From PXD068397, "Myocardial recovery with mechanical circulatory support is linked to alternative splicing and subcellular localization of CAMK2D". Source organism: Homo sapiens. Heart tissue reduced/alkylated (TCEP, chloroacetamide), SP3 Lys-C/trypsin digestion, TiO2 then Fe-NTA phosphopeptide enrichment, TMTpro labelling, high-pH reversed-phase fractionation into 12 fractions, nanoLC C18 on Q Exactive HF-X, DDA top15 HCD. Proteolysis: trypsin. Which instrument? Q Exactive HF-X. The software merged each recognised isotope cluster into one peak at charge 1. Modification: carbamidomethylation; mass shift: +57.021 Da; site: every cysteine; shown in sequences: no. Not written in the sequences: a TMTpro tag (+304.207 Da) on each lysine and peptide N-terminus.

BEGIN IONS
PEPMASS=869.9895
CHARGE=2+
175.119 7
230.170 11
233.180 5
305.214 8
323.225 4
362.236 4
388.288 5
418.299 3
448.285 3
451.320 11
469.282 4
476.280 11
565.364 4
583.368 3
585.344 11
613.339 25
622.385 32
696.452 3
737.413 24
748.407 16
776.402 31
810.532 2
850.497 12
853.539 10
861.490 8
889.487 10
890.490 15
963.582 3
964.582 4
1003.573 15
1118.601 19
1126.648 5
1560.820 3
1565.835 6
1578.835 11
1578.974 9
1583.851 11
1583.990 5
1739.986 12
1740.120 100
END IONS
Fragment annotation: 451.320 y1, 565.364 y2, 622.385 y3, 737.413 y4, 850.497 y5, 963.582 y6, 1126.648 y7, 362.236 b1, 476.280 b2, 613.339 b3, 776.402 b4, 889.487 b5, 448.285 a2, 585.344 a3, 748.407 a4, 861.490 a5, 305.214 tag ion
Candidate: GNHYILN[+0.9840]GNK
ID confidence: firm, 99%
Formula: C65[13C]14H125N17[15N]4O22; Calculated monoisotopic mass: 1737.9659 Da; Precursor error: -0.8 ppm; Bonds covered: 9 of 9; Source protein: Isovaleryl-CoA dehydrogenase, mitochondrial (IVD, P26440); Protein positions: 187-196; Organism: Homo sapiens